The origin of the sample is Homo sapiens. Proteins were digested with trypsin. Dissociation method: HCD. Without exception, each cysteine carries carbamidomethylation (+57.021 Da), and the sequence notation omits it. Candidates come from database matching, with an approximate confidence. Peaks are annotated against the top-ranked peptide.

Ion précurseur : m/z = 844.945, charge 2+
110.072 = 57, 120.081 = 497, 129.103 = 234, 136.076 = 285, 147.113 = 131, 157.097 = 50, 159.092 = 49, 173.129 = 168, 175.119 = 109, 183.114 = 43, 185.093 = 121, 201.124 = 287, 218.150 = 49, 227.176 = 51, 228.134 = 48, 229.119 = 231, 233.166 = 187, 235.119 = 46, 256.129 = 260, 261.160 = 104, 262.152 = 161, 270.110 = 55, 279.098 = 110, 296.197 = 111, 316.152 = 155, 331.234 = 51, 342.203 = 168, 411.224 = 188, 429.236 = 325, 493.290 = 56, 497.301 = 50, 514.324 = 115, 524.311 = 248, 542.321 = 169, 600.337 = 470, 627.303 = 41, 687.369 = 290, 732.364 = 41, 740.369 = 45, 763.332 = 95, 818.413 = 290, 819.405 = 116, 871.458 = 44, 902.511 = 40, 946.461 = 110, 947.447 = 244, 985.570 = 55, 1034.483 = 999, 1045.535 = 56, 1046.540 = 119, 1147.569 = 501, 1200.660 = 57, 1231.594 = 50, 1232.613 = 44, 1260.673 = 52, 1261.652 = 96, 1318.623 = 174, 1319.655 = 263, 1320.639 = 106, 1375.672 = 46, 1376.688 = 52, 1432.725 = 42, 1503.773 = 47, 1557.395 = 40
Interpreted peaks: 129.103 y1-H2O | 147.113 y1 | 157.097 int SP-CO | 173.129 a2 | 183.114 b2-H2O | 185.093 int SP | 201.124 b2 | 218.150 y2 | 227.176 int LL | 229.119 int LD | 270.110 int PGD | 296.197 b3-H2O | 316.152 int SLD | 331.234 y3 | 342.203 int LDL | 411.224 b4-H2O | 429.236 b4 | 514.324 a5 | 524.311 b5-H2O | 542.321 b5 | 600.337 y6 | 687.369 y7 | 818.413 y8 | 947.447 y9 | 1034.483 y10 | 1147.569 y11 | 1375.672 y13
Best hit: LSLDLLSQ[+0.9840]MSPGDLAK, probability 0.99
Molecular formula: C73H125N17O26S
Calculated monoisotopic mass: 1687.8702 Da
Cleavages seen: 12 of 15
From protein: E3 ubiquitin-protein ligase LRSAM1 (LRSAM1, Q6UWE0)
Protein's organism: Homo sapiens
Measured neutral mass: 1687.875 Da
Residues whose order the peaks leave open: L1-S2, P11-D13